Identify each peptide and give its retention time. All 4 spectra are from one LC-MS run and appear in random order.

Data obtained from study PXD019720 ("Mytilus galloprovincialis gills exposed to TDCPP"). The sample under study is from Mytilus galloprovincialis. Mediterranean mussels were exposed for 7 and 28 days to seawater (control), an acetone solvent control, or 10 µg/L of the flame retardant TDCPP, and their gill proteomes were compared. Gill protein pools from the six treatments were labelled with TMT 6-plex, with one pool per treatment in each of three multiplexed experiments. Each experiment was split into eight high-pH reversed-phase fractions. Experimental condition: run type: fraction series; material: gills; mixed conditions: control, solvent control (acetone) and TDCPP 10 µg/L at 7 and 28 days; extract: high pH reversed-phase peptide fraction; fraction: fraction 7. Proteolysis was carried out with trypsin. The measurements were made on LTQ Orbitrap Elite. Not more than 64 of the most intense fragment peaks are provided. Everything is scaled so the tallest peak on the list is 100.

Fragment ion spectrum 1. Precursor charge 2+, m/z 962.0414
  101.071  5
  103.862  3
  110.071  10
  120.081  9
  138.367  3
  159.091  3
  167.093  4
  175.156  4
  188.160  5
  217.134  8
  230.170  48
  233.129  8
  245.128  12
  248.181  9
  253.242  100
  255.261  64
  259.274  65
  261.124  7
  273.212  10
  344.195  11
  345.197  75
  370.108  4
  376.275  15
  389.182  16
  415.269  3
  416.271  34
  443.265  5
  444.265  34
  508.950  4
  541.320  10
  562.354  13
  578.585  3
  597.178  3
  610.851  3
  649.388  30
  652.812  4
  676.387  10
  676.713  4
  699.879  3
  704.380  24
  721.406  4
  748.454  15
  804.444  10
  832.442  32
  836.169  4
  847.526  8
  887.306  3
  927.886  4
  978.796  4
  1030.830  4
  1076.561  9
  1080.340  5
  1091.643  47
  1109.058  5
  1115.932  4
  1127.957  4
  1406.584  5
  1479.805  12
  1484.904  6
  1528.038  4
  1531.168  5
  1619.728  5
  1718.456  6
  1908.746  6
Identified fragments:
mz,ion
345.197,b1
230.170,cleaved tag
1091.643,y7
416.271,a2
444.265,b2
832.442,b5
649.388,y3
704.380,b4
389.182,internal-PYQ
748.454,y4
376.275,y1
562.354,y2
1479.805,y10
245.128,internal-PF
344.195,internal-PFV
676.387,a4
804.444,a5
541.320,b3
1076.561,b7
120.081,F immonium
217.134,internal-PF-CO
233.129,internal-PY-CO
847.526,y5
261.124,internal-PY
101.071,Q immonium
443.265,internal-PFVV
159.091,W immonium
Top candidate: [TMT6plex]-DVPYQPFVVSWK[TMT6plex]
P(correct): 0.99
Recorded at 178.7 min

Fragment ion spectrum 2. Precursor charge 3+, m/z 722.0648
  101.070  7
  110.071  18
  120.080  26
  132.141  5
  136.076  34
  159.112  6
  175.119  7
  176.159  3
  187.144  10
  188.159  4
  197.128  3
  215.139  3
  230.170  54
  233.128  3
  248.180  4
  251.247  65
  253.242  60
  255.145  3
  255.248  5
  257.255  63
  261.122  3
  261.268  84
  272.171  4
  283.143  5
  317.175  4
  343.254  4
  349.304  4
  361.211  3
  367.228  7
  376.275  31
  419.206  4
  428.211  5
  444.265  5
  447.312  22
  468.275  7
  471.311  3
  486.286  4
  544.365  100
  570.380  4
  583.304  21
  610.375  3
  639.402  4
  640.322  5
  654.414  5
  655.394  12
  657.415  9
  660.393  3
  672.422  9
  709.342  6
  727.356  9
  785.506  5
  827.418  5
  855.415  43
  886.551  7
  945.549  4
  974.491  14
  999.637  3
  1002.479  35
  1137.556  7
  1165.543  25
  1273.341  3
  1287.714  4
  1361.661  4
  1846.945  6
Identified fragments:
mz,ion
544.365,y3
230.170,cleaved tag
855.415,b6
1002.479,b7
136.076,Y immonium
376.275,y1
120.080,F immonium
1165.543,b8
447.312,y2
583.304,b3
110.071,H immonium
974.491,a7
655.394,y9++
187.144,internal-IT-CO
672.422,y4
727.356,b5
468.275,b2
367.228,b1
886.551,y6
101.070,Q immonium
1137.556,a8
709.342,b5-H2O
654.414,y4-H2O
640.322,b4
827.418,a6
785.506,y5
428.211,b6++
1361.661,b10-H2O
419.206,b6-H2O++
215.139,internal-IT
197.128,internal-IT-H2O
999.637,y7
Top candidate: [TMT6plex]-HTN[Deamidated]GSQFYITLQPAK[TMT6plex]
P(correct): 0.99
Recorded at 127.2 min

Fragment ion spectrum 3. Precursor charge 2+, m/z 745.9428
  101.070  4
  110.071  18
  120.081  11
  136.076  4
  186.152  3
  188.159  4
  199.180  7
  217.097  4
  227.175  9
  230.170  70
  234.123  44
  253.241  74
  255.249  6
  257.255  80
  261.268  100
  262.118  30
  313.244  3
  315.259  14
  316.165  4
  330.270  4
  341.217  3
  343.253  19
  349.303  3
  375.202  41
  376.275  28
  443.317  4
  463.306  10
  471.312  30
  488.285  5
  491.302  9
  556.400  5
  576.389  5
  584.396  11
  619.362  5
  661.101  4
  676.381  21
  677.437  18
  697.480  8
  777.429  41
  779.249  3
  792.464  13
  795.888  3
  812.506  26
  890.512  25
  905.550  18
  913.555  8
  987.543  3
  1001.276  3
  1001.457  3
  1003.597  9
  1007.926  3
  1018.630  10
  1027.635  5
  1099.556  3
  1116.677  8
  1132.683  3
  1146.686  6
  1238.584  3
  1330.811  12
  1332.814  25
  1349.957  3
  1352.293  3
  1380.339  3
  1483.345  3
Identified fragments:
mz,ion
230.170,cleaved tag
234.123,a2
777.429,y5
375.202,b3
262.118,b2
376.275,y1
890.512,y6
676.381,y4
120.081,F immonium
491.302,y2
1003.597,y7
1116.677,y8
488.285,b4
619.362,y3
101.070,Q immonium
Top candidate: NFILLITGQDK[TMT6plex]
P(correct): 0.99
Recorded at 164.9 min

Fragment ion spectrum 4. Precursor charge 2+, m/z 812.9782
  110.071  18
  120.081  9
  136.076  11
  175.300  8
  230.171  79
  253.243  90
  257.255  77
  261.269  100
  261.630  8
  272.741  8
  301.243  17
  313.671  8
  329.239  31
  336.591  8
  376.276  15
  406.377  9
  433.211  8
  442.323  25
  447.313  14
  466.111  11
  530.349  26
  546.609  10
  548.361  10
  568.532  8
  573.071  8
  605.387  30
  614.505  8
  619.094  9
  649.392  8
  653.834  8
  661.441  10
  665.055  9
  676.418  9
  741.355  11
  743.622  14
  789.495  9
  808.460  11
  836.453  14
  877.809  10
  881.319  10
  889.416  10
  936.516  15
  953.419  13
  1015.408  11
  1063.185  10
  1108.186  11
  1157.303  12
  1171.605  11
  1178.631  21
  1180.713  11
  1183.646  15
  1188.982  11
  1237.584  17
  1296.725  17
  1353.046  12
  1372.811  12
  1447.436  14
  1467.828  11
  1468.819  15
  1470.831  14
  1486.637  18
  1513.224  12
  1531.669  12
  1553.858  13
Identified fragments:
mz,ion
230.171,cleaved tag
329.239,b1
605.387,b3
530.349,y3-H2O
442.323,b2
1178.631,b8
1296.725,y9
301.243,a1
1183.646,y8
376.276,y1
836.453,b5
447.313,y2
136.076,Y immonium
808.460,a5
548.361,y3
661.441,y4
676.418,b4
789.495,y5
Top candidate: [TMT6plex]-VLYAC[Carbamidomethyl]QLTAK[TMT6plex]
P(correct): 0.99
Recorded at 126.4 min